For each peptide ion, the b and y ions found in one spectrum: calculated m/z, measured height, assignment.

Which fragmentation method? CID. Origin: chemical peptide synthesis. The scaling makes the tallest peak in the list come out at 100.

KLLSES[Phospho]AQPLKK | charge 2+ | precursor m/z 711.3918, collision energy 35
242.186 8 b_2
275.208 9 y_2
342.724 5 y_6++
355.270 9 b_3
388.292 3 y_3
405.194 3 b_7++
426.223 3 y_7++
442.302 20 b_4
469.223 5 b_8++
485.345 67 y_4
490.744 5 y_8++
517.750 7 b_9++
534.260 4 y_9++
571.345 21 b_5
574.292 6 b_10++
590.802 19 y_10++
613.403 100 y_5
638.339 9 b_11++
647.344 67 y_11++
684.440 46 y_6
738.343 4 b_6
809.380 3 b_7
851.439 14 y_7
937.439 39 b_8
980.481 3 y_8
1067.513 29 y_9
1147.576 21 b_10
1180.597 3 y_10
1275.671 10 b_11
1293.681 3 y_11

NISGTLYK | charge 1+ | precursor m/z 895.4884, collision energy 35
310.176 10 y_2
315.166 3 b_3
372.188 6 b_4
423.260 22 y_3
473.235 17 b_5
524.308 18 y_4
581.329 34 y_5
586.320 37 b_6
668.361 100 y_6
749.383 78 b_7
781.445 25 y_7

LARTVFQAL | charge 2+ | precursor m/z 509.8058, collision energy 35
185.128 4 b_2
203.139 13 y_2
331.198 5 y_3
341.230 5 b_3
344.711 4 b_6++
408.740 18 b_7++
417.745 11 y_7++
442.277 5 b_4
444.259 100 b_8++
453.264 5 y_8++
478.266 14 y_4
541.346 16 b_5
577.334 2 y_5
678.382 3 y_6
688.414 17 b_6
816.473 38 b_7
834.483 14 y_7
887.510 11 b_8
905.520 2 y_8

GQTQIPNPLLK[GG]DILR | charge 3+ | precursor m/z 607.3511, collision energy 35
175.119 3 y_1
186.087 5 b_2
287.135 4 b_3
288.203 5 y_2
379.730 4 y_5++
401.287 6 y_3
415.194 2 b_4
436.272 12 y_6++
492.814 11 y_7++
516.314 12 y_4
528.278 19 b_5
541.340 19 y_8++
598.362 13 y_9++
625.330 2 b_6
646.888 100 y_10++
703.430 30 y_11++
710.383 3 b_12++
739.373 4 b_7
758.452 20 y_5
766.925 1 b_13++
767.459 45 y_12++
817.983 64 y_13++
823.467 3 b_14++
836.426 1 b_8
871.536 11 y_6
882.012 1 y_14++
949.510 1 b_9
984.620 1 y_7
1081.673 2 y_8
1292.769 2 y_10

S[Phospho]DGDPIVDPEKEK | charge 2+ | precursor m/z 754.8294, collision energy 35
276.155 2 y_2
404.250 7 y_3
455.081 6 b_4
479.266 1 y_8++
527.793 100 y_9++
585.306 9 y_10++
613.817 64 y_11++
630.346 68 y_5
665.218 4 b_6
671.330 21 y_12++
745.373 27 y_6
764.286 3 b_7
844.441 12 y_7
879.313 19 b_8
957.525 2 y_8
1054.578 51 y_9
1105.409 3 b_10
1362.546 2 b_12

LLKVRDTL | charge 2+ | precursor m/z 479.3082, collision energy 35
227.175 12 b_2
233.150 12 y_2
348.177 5 y_3
355.270 2 b_3
363.237 13 b_6++
366.224 78 y_6++
413.761 100 b_7++
422.766 56 y_7++
454.339 6 b_4
504.278 10 y_4
603.346 36 y_5
610.440 1 b_5
725.467 12 b_6
731.441 47 y_6
826.515 37 b_7
844.525 6 y_7

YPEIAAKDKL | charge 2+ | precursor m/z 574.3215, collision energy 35
260.197 12 y_2
261.123 17 b_2
323.200 2 y_6++
375.224 9 y_3
379.742 1 y_7++
387.213 2 b_7++
390.166 25 b_3
444.263 12 y_8++
444.727 2 b_8++
492.790 100 y_9++
503.319 29 y_4
508.774 100 b_9++
645.324 51 b_6
758.477 22 y_7
773.419 7 b_7
887.520 22 y_8
888.446 22 b_8
984.572 3 y_9
1016.541 3 b_9

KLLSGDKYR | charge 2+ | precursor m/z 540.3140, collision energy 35
175.119 8 y_1
242.186 9 b_2
319.666 2 y_5++
338.182 11 y_2
355.270 12 b_3
363.182 10 y_6++
419.725 32 y_7++
442.302 8 b_4
453.258 5 b_8++
466.277 56 y_3
476.267 99 y_8++
499.324 11 b_5
581.304 6 y_4
614.351 32 b_6
638.326 33 y_5
725.358 78 y_6
742.446 4 b_7
838.442 100 y_7
905.509 6 b_8
951.526 41 y_8

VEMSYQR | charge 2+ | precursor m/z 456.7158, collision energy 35
175.119 2 y_1
229.118 42 b_2
303.178 3 y_2
342.660 6 y_5++
360.159 6 b_3
407.182 2 y_6++
447.191 16 b_4
466.241 6 y_3
553.273 21 y_4
610.254 1 b_5
684.313 100 y_5
738.313 2 b_6
813.356 5 y_6

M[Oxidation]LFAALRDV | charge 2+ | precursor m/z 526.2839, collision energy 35
233.113 36 y_2
261.127 40 b_2
389.214 25 y_3
396.224 6 y_7++
408.195 53 b_3
410.231 13 b_7++
452.766 6 y_8++
467.744 62 b_8++
479.232 23 b_4
502.298 40 y_4
550.269 12 b_5
573.336 36 y_5
644.373 83 y_6
663.353 21 b_6
791.441 100 y_7
819.455 17 b_7
904.525 3 y_8
934.482 5 b_8

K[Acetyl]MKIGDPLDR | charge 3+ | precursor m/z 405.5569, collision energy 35
175.119 13 y_1
250.645 82 y_4++
290.146 17 y_2
302.153 4 b_2
308.158 6 y_5++
336.669 1 y_6++
358.194 100 b_6++
393.211 1 y_7++
430.248 3 b_3
457.259 10 y_8++
463.262 3 b_8++
500.283 79 y_4
520.776 9 b_9++
522.779 7 y_9++
543.332 5 b_4
600.354 6 b_5
615.310 2 y_5
672.331 3 y_6
715.381 30 b_6
812.433 1 b_7